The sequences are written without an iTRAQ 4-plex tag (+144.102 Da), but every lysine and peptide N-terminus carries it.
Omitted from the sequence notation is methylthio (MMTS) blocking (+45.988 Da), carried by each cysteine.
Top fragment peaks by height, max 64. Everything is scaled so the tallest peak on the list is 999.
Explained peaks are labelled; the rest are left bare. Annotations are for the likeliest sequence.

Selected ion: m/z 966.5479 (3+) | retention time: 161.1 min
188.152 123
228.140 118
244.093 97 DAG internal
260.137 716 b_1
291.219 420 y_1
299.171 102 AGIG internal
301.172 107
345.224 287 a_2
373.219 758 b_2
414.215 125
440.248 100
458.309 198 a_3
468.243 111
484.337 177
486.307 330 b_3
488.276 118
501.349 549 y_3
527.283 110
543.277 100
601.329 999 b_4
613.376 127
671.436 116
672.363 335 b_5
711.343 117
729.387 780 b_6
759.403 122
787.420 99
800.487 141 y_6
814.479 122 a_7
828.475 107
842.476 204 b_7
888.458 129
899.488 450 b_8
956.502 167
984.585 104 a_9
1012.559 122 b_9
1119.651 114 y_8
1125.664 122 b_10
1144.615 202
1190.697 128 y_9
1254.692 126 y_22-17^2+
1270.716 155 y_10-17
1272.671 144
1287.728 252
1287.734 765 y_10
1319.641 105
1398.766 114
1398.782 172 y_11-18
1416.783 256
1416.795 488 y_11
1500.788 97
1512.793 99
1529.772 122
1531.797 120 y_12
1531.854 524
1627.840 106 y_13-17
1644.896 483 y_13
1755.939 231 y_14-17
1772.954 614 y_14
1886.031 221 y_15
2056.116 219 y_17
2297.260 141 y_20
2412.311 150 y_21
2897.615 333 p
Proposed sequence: DLIDAGIGIIQIDEPAYREGLPLK
Confidence: 99%
Chemical formula: C126[13C]6H217N31[15N]2O39
Explained intensity: 74%
Backbone bonds with an ion: 19 of 23
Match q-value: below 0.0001
Source protein: 5-methyltetrahydropteroyltriglutamate--homocysteine methyltransferase (metE, B5ELU7)
Species: Acidithiobacillus ferrooxidans
Neutral mass: 2896.622 Da

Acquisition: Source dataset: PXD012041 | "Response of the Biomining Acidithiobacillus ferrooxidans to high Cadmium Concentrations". Organism of origin: Acidithiobacillus ferrooxidans ATCC 53993. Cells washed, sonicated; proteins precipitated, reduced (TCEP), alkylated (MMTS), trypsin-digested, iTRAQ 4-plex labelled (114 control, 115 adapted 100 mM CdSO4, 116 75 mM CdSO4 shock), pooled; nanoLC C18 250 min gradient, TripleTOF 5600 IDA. The protease here was trypsin. These spectra were measured on TripleTOF 5600.